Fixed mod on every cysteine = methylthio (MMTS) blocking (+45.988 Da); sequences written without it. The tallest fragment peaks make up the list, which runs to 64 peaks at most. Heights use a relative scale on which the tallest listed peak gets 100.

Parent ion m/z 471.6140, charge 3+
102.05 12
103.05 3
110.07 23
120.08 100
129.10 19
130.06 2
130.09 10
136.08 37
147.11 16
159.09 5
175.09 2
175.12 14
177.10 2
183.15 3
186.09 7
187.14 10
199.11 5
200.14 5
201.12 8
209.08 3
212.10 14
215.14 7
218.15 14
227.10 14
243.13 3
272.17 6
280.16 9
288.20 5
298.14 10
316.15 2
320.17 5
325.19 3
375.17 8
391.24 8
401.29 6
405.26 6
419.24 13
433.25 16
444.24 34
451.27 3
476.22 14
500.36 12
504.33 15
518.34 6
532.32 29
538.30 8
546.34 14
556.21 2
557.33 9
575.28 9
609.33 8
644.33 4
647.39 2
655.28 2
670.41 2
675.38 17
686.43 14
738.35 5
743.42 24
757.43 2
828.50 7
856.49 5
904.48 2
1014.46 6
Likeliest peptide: RYVIPNILPEAK - 99%
Mods: none
Chemical formula: C66H109N17O17
Monoisotopic mass: 1411.8187 Da
Precursor mass error: +1.0 ppm
Matched intensity: 39%
Bonds covered: 8 of 11
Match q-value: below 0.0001
Precursor neutral mass: 1411.820 Da
Residues whose order the peaks leave open: R1-Y2, P5-N6, P9-E10
Assignments: 102.05 immonium E, 129.10 y1-H2O, 130.09 y1-NH3, 136.08 immonium Y, 147.11 y1, 200.14 y2-H2O, 201.12 y2-NH3, 218.15 y2, 298.14 int(PEA), 320.17 b2, 325.19 int(IPN), 391.24 a3, 419.24 b3, 444.24 y4, 504.33 a4, 532.32 b4, 557.33 y5, 670.41 y6, 743.42 b6

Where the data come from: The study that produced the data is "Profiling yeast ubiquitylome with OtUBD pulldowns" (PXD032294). The sample was sourced from Saccharomyces cerevisiae. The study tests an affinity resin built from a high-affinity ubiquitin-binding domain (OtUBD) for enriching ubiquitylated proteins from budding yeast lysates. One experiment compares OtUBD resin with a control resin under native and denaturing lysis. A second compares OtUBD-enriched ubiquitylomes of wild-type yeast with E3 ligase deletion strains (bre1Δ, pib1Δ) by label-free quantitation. Sample conditions: material: whole cell lysate, affinity pulldown eluate; medium: YPD; time: mid-exponential phase. For digestion, trypsin was used. Instrument for these spectra: Q Exactive.